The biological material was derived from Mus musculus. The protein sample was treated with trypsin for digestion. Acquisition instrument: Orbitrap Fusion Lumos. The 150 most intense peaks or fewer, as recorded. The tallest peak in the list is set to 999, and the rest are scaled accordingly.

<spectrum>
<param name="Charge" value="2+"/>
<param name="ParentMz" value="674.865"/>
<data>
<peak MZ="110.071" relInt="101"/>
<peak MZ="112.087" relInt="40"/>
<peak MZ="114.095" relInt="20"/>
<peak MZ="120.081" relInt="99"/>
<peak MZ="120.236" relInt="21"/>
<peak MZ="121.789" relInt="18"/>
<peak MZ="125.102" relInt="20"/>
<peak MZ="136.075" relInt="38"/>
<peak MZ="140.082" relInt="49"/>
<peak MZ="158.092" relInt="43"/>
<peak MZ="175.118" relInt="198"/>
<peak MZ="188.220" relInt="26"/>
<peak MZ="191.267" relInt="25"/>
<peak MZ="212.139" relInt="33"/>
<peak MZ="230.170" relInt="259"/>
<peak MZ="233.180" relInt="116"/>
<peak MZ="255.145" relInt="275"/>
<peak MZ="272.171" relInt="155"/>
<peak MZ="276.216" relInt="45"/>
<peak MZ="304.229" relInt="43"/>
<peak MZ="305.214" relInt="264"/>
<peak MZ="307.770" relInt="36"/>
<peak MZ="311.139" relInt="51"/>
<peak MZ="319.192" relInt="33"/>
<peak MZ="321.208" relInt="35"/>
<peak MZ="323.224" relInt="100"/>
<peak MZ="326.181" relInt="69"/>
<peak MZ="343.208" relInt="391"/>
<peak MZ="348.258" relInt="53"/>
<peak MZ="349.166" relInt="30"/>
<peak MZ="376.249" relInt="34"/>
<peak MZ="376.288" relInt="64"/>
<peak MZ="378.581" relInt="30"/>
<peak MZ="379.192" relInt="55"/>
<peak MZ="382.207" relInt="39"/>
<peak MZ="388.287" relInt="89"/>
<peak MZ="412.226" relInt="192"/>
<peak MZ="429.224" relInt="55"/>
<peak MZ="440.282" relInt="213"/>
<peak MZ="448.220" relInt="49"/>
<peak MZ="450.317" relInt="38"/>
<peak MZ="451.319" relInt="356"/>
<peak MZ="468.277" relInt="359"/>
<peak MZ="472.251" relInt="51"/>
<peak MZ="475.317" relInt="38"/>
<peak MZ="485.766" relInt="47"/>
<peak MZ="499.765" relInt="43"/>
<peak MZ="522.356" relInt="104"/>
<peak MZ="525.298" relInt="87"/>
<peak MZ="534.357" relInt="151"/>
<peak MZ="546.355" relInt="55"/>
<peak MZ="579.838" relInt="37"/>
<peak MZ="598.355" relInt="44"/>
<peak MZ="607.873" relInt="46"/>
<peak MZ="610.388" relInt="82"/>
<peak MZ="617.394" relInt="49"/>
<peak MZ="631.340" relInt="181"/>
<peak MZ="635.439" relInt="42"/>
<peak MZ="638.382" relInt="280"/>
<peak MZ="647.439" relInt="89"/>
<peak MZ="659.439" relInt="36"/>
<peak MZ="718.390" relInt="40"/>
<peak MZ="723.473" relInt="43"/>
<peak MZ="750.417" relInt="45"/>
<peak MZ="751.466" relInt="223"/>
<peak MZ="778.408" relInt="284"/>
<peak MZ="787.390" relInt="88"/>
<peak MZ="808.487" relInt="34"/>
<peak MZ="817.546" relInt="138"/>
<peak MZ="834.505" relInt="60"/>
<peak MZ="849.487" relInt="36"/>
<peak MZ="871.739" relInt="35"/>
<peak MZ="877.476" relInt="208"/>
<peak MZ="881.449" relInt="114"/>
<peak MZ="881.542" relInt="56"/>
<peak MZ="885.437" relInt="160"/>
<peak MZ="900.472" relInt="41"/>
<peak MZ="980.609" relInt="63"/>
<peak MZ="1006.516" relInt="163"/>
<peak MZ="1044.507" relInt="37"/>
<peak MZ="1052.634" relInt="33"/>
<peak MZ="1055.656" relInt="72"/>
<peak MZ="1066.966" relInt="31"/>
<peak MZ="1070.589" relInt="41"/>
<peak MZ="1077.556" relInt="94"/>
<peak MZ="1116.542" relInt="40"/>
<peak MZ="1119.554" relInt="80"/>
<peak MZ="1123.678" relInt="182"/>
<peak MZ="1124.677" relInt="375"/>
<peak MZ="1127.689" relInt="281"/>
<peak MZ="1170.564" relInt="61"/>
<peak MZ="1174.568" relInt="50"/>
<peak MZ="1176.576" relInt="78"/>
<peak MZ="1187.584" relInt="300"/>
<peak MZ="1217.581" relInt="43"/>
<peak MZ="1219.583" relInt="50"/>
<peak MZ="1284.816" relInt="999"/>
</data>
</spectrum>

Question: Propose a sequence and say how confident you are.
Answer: [TMTpro]-YYFVEAPR
Confidence in the match: secure, 99%
Other contenders: none

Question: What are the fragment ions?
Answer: 112.087 is imm. R-NH3, 120.081 is imm. F, 136.075 is imm. Y, 158.092 is y1-NH3, 175.118 is y1, 255.145 is y2-NH3, 272.171 is y2, 305.214 is cleaved tag, 326.181 is y3-NH3, 343.208 is y3, 440.282 is a1, 468.277 is b1, 472.251 is y4, 631.340 is b2, 718.390 is y6, 750.417 is a3, 778.408 is b3, 877.476 is b4, 881.449 is y7, 1006.516 is b5, 1077.556 is b6

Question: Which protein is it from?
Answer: Proline rich basic protein 1 (Prob1, A0A087WR45), residues 883 to 890.

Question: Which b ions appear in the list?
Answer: b1, b2, b3, b4, b5 and b6.